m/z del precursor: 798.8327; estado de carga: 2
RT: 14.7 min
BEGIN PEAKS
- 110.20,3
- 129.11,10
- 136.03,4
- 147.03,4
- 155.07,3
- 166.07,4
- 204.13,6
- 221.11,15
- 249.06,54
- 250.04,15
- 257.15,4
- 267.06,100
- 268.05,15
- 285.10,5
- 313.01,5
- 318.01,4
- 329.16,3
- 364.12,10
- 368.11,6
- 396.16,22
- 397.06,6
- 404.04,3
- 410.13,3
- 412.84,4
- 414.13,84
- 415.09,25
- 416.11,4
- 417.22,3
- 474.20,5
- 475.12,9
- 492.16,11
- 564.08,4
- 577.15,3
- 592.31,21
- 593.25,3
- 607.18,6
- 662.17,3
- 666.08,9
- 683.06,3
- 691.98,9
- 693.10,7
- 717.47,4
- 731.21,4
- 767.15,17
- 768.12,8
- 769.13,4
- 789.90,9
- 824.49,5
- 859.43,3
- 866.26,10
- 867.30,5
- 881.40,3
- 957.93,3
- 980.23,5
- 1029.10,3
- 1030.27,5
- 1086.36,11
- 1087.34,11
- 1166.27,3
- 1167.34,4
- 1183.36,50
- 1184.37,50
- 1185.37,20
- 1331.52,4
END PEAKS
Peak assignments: 267.06 b2; 414.13 b3; 249.06 b2-H2O; 1183.36 y10; 415.09 b3 iso1; 396.16 b3-H2O; 592.31 y10++; 767.15 y6; 1087.34 b9-H2O; 1086.36 y9; 492.16 y4; 129.11 y1-H2O; 866.26 y7; 364.12 y3; 666.08 y11++; 475.12 y4-NH3; 789.90 precursor-H2O++; 768.12 y6 iso1; 204.13 y2; 607.18 y5; 867.30 y7 iso1; 474.20 y4-H2O; 136.03 Y immonium; 731.21 b6; 147.03 y1
Top hit: EHFPGYVC[+57.0215]DQC[+57.0215]GK
Confidence: 99%
Runners-up: none in contention
Mods: carbamidomethylation on C8 and carbamidomethylation on C11; Molecular formula: C68H97N19O22S2; Monoisotopic mass: 1595.6497 Da; Intensity explained: 66%; Cleavages seen: 10 of 12; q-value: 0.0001; Source protein: Zinc finger protein ZIPIC (ZIPIC, Q9VAB8)

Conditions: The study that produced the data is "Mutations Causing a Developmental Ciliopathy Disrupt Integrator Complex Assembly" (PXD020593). The study covers Drosophila melanogaster and Homo sapiens. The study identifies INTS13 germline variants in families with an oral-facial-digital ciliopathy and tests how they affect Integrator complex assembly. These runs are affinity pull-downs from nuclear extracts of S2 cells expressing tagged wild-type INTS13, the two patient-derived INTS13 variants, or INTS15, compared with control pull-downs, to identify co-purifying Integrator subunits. The sample: strain: S2. Peptides were generated by digestion with trypsin. The peptides were measured on Orbitrap Fusion. The fragment scans are low resolution (about ±0.5 m/z).